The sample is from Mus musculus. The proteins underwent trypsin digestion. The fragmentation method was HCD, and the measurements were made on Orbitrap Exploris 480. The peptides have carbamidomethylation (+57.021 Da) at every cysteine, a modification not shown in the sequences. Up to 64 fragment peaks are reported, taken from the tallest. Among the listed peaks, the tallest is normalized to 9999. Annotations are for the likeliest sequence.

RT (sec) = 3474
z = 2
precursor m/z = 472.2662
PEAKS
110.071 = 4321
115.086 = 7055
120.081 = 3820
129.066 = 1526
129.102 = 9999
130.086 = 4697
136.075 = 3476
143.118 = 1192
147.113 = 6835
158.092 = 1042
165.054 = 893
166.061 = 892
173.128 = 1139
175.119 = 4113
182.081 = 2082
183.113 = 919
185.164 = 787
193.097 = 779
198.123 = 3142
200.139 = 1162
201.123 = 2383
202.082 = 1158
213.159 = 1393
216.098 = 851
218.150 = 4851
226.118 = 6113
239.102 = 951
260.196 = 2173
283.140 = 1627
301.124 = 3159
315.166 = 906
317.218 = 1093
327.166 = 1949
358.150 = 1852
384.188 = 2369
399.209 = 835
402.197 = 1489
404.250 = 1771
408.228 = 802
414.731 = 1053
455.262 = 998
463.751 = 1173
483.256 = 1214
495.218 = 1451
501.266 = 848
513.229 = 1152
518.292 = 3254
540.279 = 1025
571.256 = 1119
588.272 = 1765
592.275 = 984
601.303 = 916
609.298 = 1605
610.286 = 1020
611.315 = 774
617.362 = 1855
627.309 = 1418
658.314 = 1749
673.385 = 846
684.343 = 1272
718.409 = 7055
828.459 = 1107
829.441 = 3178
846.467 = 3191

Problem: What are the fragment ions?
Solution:
147.11	y1 +K
218.15	y2 +A
317.22	y3 +V
404.25	y4 +S
518.29	y5 +N
617.36	y6 +V
718.41	y7 +T
846.47	y8 +Q
226.12	b2 +PQ
327.17	b3 +T
540.28	b5 +VN
627.31	b6 +S
129.10	y1-H2O
130.09	y1-NH3
200.14	y2-H2O
201.12	y2-NH3
501.27	y5-NH3
828.46	y8-H2O
829.44	y8-NH3
414.73	y8-H2O^2
408.23	b4-H2O
609.30	b6-H2O
610.29	b6-NH3
198.12	a2
463.75	p-NH3^2
202.08	internal NS
315.17	internal TVN
402.20	internal TVNS

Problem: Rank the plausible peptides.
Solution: PQTVNSVAK [almost certain]

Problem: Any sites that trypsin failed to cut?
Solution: No.

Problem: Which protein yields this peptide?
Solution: Sorcin (Sri, Q6P069), residues 138 to 146.

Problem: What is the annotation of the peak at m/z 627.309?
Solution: The peak at m/z 627.309 comes from b6, that is, the first 6 residues (PQTVNS), charge 1+.

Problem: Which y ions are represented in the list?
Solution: y1, y2, y3, y4, y5, y6, y7 and y8.